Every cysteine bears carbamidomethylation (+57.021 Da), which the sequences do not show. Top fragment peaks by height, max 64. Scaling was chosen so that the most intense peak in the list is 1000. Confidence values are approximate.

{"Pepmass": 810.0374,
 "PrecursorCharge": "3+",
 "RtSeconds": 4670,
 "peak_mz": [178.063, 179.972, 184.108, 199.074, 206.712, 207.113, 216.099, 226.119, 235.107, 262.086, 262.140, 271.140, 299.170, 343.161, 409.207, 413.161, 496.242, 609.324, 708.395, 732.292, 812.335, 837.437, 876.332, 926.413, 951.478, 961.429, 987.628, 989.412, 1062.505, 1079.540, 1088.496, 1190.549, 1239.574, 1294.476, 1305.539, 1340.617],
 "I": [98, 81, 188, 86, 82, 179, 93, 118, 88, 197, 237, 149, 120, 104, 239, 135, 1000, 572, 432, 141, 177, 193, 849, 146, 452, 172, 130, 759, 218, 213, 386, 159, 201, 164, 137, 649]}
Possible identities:
- M(ox)AGHYGNELVTCQNEVLSFDK (0.99)
PTMs: oxidation on M1
Cleavages seen: 13 of 20
Protein match: Large ribosomal subunit protein uL3 (rplC, P56031)
Protein positions: 147-167
Protein's organism: Helicobacter pylori
Observed mass: 2427.090 Da
Residues the ladder does not order: M1-H4, Y5-E8, D20-K21
Ion assignments:
* 207.113 = int(SF-CO)
* 235.107 = int(SF)
* 262.086 = int(TC)
* 262.140 = y2
* 343.161 = int(NEV)
* 409.207 = y3
* 413.161 = b4
* 496.242 = y4
* 609.324 = y5
* 708.395 = y6
* 812.335 = b8-CH4SO
* 837.437 = y7
* 876.332 = b8
* 951.478 = y8
* 989.412 = b9
* 1062.505 = y9-NH3
* 1079.540 = y9
* 1088.496 = b10
* 1239.574 = y10
* 1340.617 = y11

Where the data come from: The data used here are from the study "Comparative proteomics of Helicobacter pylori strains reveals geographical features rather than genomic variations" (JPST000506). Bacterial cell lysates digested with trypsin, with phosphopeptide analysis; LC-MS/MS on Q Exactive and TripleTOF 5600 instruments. Sample conditions: organism: Helicobacter pylori. Protease for the digest: trypsin.